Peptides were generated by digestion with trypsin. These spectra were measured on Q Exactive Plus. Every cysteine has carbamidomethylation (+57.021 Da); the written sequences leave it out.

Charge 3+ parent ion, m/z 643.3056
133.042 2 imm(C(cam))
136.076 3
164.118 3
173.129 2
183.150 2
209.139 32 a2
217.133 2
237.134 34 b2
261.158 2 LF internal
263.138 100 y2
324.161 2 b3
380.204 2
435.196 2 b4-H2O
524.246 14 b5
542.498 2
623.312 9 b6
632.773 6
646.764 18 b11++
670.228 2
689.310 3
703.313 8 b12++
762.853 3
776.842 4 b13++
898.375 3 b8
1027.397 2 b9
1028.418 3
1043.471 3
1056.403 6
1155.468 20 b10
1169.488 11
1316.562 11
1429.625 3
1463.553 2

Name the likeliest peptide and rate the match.
HVSEAVCDEQHLFLPF - almost certain

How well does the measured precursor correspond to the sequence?
The calculated value is m/z 643.3051, and the resulting error is +0.8 ppm.

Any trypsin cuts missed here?
None.